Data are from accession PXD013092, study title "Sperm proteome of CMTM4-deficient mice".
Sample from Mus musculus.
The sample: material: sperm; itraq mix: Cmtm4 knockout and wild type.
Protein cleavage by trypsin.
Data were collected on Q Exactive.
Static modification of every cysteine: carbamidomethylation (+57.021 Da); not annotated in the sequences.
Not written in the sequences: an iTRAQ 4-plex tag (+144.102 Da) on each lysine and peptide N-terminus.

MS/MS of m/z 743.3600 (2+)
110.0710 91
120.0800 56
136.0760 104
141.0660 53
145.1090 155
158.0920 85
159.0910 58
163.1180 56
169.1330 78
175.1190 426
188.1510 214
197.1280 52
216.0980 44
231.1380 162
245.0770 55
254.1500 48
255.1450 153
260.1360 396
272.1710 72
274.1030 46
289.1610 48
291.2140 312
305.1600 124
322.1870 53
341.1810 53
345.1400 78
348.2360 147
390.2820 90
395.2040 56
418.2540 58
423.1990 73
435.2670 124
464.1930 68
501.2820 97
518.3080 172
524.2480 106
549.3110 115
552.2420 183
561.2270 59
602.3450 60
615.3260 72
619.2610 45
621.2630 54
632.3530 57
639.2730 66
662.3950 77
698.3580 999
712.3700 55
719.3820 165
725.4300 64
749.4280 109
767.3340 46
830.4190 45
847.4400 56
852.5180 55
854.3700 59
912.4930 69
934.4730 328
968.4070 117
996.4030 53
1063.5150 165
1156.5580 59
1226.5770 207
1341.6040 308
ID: DYESQSNPVFR - 99%
Modifications: only the fixed ones | Molecular formula: C62[13C]3H96N17[15N]O22 | Theoretical neutral mass: 1484.7018 Da | Explained intensity: 48% | Backbone bonds with an ion: 9 of 10 | Taxon: Mus musculus | Precursor neutral mass: 1484.705 Da | Order not fixed by the main ion series: P8-V9
Assigned peaks:
110.0710 91 unassigned
120.0800 56 immonium F
136.0760 104 immonium Y
141.0660 53 unassigned
145.1090 155 whole tag
158.0920 85 y1-NH3
159.0910 58 unassigned
163.1180 56 unassigned
169.1330 78 int PV-CO
175.1190 426 y1
188.1510 214 unassigned
197.1280 52 int PV
216.0980 44 int SQ
231.1380 162 unassigned
245.0770 55 unassigned
254.1500 48 unassigned
255.1450 153 unassigned
260.1360 396 b1
272.1710 72 unassigned
274.1030 46 unassigned
289.1610 48 unassigned
291.2140 312 unassigned
305.1600 124 y2-NH3
322.1870 53 y2
341.1810 53 unassigned
345.1400 78 int ESQ
348.2360 147 unassigned
390.2820 90 unassigned
395.2040 56 a2
418.2540 58 unassigned
423.1990 73 b2
435.2670 124 unassigned
464.1930 68 unassigned
501.2820 97 y4-NH3
518.3080 172 y4
524.2480 106 a3
549.3110 115 unassigned
552.2420 183 b3
561.2270 59 unassigned
602.3450 60 unassigned
615.3260 72 y5-NH3
619.2610 45 unassigned
621.2630 54 b4-H2O
632.3530 57 y5
639.2730 66 b4
662.3950 77 unassigned
698.3580 999 unassigned
712.3700 55 unassigned
719.3820 165 y6
725.4300 64 unassigned
749.4280 109 unassigned
767.3340 46 b5
830.4190 45 y7-NH3
847.4400 56 y7
852.5180 55 unassigned
854.3700 59 b6
912.4930 69 unassigned
934.4730 328 y8
968.4070 117 b7
996.4030 53 unassigned
1063.5150 165 y9
1156.5580 59 unassigned
1226.5770 207 y10
1341.6040 308 unassigned